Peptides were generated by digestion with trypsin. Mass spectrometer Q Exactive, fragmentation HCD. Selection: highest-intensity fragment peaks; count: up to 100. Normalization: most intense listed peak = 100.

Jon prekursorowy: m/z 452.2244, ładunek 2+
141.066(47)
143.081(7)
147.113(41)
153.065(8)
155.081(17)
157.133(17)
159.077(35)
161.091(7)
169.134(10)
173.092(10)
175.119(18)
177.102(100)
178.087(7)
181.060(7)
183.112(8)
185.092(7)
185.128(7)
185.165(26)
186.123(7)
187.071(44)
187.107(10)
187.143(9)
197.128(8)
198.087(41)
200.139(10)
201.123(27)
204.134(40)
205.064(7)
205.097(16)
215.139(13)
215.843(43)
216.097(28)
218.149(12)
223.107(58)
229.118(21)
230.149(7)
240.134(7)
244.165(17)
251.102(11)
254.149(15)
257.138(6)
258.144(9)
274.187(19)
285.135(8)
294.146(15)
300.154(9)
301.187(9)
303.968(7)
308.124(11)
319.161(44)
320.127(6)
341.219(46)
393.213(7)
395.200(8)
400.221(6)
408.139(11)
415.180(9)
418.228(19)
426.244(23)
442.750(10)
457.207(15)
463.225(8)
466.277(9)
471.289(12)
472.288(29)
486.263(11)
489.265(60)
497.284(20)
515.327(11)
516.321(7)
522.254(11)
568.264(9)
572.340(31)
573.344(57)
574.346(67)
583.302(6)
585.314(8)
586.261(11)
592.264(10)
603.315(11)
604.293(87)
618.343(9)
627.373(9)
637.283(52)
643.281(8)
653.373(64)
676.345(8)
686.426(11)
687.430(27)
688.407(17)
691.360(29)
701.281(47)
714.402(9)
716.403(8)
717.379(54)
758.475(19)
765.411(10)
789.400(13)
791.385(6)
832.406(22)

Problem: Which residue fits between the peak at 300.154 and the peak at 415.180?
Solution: With a residue mass of 115.027, aspartate (D) matches the gap of 115.026.

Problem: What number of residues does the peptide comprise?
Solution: Peptide length = 9 residues.

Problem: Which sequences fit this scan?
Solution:
  ADLDAVDGK [99%]

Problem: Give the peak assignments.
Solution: 147.11 y1 | 159.08 a2 | 186.12 y2-H2O | 187.07 b2 | 187.11 y2-NH3 | 204.13 y2 | 300.15 b3 | 319.16 y3 | 400.22 y4-H2O | 415.18 b4 | 418.23 y4 | 489.27 y5 | 604.29 y6 | 717.38 y7 | 832.41 y8